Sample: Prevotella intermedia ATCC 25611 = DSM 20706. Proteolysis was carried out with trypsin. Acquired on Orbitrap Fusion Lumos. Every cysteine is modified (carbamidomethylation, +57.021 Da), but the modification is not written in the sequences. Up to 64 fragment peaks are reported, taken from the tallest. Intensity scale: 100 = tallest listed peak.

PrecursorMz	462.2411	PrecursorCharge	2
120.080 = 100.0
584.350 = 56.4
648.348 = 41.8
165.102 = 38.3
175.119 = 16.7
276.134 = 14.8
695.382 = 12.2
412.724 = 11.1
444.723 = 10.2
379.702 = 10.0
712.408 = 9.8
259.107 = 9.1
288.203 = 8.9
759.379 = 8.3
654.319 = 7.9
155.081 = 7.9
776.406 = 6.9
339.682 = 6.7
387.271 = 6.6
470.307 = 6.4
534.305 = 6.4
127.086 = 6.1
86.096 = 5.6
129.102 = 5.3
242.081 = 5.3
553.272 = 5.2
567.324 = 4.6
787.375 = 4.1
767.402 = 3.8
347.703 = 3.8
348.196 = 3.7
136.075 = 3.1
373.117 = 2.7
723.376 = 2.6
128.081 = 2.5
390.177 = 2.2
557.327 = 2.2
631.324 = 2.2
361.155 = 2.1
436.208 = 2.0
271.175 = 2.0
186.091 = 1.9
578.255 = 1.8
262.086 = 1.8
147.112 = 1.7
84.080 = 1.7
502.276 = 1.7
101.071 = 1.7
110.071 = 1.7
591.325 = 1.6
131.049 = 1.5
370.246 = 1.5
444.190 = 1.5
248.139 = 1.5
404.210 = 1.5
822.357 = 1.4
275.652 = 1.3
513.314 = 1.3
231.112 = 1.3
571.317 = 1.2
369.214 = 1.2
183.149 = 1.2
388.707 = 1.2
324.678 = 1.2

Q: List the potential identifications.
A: FQNM[+15.9949]VIR (0.99)

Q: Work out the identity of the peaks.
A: 120.08 is F immonium, 584.35 is y5-CH4SO, 648.35 is y5, 175.12 is y1, 276.13 is b2, 712.41 is y6-CH4SO, 259.11 is b2-NH3, 288.20 is y2, 759.38 is y6-NH3, 776.41 is y6, 387.27 is y3, 470.31 is y4-CH4SO, 534.31 is y4, 86.10 is L/I immonium, 390.18 is b3, 631.32 is y5-NH3, 361.16 is internal NM[+15.9949]V, 271.18 is y2-NH3, 262.09 is internal NM[+15.9949], 101.07 is Q immonium, 370.25 is y3-NH3, 248.14 is a2, 388.71 is y6(2+), 324.68 is y5(2+)
Probably mixed in: GPLTGSYAR [z=2] - 155.08 is b2, 369.21 is b4, 553.27 is y5, 654.32 is y6, 767.40 is y7